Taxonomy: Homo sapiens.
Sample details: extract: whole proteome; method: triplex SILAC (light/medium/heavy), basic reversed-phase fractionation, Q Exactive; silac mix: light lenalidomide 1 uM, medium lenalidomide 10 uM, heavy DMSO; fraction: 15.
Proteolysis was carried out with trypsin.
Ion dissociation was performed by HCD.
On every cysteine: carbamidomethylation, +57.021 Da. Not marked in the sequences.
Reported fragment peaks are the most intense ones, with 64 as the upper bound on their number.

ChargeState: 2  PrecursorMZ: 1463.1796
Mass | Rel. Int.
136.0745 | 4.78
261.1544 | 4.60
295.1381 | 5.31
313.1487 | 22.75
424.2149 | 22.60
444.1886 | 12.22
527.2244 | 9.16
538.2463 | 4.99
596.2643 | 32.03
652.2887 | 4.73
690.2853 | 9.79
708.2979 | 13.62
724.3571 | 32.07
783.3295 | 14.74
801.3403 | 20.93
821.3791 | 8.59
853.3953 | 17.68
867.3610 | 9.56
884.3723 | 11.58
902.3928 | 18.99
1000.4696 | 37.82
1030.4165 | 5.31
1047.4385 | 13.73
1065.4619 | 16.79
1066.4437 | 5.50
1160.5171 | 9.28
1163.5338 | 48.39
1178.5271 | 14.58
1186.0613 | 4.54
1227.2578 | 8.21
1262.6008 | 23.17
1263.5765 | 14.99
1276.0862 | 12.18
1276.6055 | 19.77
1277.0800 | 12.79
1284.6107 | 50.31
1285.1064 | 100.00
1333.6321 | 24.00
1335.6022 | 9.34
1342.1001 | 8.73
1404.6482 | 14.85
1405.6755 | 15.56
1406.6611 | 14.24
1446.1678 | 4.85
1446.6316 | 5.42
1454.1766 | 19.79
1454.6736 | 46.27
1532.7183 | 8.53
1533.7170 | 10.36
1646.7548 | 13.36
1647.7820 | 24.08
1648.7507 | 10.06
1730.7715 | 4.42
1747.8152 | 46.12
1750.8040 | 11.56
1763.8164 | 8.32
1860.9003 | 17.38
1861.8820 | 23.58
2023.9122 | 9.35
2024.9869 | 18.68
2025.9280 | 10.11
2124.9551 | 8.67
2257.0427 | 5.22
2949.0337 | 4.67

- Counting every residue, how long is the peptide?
  Peptide length = 25 residues.

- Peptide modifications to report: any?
  No reportable modification.

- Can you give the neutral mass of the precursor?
  Neutral mass = 2 × (m/z − 1.00728) = 2924.345 Da.

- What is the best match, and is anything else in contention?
  ELDPTNMTYITNQAAVYFEKGDYNK [99%]

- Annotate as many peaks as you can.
  136.0745 imm(Y), 261.1544 y2, 295.1381 internal-PTN-H2O, 313.1487 internal-PTN, 424.2149 y3, 444.1886 internal-PTNM, 538.2463 b5-H2O, 596.2643 y5, 652.2887 b6-H2O, 708.2979 internal-PTNMTY, 724.3571 y6, 783.3295 b7-H2O, 801.3403 b7, 853.3953 y7, 884.3723 b8-H2O, 902.3928 b8, 1000.4696 y8, 1047.4385 b9-H2O, 1065.4619 b9, 1160.5171 b10-H2O, 1163.5338 y9, 1178.5271 b10, 1262.6008 y10, 1276.0862 y22-NH3++, 1284.6107 y22++, 1285.1064 y22++ M+1, 1333.6321 y11, 1342.1001 y23++, 1404.6482 y12, 1454.1766 prec-H2O++, 1454.6736 prec-NH3++, 1532.7183 y13, 1533.7170 y13 M+1, 1646.7548 y14, 1730.7715 y15-NH3, 1747.8152 y15, 1860.9003 y16